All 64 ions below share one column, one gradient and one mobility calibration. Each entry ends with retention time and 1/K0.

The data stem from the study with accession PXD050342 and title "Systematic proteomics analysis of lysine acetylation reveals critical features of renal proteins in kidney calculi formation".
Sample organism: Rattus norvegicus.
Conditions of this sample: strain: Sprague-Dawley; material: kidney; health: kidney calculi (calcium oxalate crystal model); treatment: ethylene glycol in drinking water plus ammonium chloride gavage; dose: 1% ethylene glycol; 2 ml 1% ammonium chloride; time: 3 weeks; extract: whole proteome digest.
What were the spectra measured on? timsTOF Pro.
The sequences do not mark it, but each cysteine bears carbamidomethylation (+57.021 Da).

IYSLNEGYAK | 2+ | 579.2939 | 28.1 min | 0.949
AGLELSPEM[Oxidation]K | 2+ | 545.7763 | 37.0 min | 0.879
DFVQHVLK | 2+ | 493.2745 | 29.3 min | 0.886
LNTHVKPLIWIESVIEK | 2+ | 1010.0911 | 77.9 min | 1.250
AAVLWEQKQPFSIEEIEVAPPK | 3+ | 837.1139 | 70.5 min | 1.083
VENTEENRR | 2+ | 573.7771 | 5.4 min | 0.886
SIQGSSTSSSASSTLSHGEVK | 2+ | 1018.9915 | 14.9 min | 1.332
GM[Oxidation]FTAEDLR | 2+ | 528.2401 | 27.5 min | 0.881
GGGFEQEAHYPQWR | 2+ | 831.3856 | 35.7 min | 1.094
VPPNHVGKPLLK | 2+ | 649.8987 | 13.1 min | 0.996
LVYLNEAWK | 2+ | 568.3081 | 53.6 min | 0.919
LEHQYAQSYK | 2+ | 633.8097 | 8.6 min | 0.992
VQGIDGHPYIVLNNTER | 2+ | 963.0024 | 43.7 min | 1.179
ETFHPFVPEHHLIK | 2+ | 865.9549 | 34.2 min | 1.124
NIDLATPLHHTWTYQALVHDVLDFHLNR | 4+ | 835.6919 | 79.3 min | 1.056
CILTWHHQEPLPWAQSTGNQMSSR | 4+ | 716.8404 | 55.7 min | 0.806
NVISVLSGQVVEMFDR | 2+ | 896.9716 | 82.8 min | 1.118
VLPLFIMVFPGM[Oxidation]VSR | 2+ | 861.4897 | 86.2 min | 1.113
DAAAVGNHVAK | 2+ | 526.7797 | 7.8 min | 0.928
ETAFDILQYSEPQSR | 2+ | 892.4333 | 68.1 min | 1.126
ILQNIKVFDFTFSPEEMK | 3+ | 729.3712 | 80.9 min | 0.955
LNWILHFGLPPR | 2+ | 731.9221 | 78.3 min | 1.092
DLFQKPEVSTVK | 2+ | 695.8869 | 36.1 min | 1.047
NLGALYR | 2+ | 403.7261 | 26.7 min | 0.785
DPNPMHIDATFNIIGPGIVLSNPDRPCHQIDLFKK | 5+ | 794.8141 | 78.5 min | 1.040
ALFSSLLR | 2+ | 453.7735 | 64.6 min | 0.834
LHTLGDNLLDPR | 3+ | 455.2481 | 44.0 min | 0.781
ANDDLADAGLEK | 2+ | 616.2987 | 27.1 min | 0.934
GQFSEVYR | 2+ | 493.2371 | 22.3 min | 0.852
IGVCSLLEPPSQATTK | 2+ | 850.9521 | 58.9 min | 1.108
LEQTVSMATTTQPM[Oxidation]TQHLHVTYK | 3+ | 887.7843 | 48.0 min | 1.082
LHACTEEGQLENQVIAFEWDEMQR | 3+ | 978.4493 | 75.9 min | 1.049
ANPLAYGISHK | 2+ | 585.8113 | 25.6 min | 0.969
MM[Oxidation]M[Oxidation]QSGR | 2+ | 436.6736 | 7.1 min | 0.777
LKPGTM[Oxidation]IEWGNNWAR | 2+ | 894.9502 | 46.2 min | 1.133
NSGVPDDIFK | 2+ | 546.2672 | 42.7 min | 0.860
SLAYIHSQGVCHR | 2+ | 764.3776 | 14.6 min | 1.072
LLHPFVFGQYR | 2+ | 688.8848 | 56.9 min | 1.052
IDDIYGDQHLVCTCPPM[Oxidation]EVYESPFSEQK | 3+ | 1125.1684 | 64.5 min | 1.101
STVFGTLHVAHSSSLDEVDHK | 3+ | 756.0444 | 37.1 min | 1.013
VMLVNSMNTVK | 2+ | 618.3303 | 39.7 min | 0.968
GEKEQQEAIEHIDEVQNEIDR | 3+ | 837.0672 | 45.4 min | 0.974
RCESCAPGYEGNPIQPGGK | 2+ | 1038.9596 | 20.4 min | 1.177
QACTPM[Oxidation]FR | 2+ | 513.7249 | 15.6 min | 0.854
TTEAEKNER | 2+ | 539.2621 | 4.1 min | 0.885
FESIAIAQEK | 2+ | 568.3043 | 35.3 min | 0.914
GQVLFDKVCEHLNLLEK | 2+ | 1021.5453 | 62.0 min | 1.239
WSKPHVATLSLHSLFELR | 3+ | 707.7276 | 65.2 min | 1.044
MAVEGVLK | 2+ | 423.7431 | 31.8 min | 0.796
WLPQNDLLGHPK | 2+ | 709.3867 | 44.9 min | 1.042
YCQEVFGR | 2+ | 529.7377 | 23.1 min | 0.900
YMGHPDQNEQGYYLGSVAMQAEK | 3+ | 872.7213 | 48.2 min | 1.007
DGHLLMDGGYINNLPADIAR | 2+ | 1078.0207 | 71.8 min | 1.259
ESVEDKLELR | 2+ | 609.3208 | 29.2 min | 0.963
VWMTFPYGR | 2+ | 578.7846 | 63.7 min | 0.905
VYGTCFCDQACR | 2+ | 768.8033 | 26.1 min | 1.027
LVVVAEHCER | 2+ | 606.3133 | 14.6 min | 0.983
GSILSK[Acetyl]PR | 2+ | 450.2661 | 27.8 min | 0.816
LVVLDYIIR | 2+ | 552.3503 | 78.7 min | 0.915
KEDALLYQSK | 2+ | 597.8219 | 16.5 min | 0.927
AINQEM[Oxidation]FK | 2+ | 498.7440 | 15.5 min | 0.841
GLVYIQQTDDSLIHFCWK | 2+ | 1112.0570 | 77.9 min | 1.321
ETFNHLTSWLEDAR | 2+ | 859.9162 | 63.9 min | 1.111
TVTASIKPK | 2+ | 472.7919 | 9.0 min | 0.883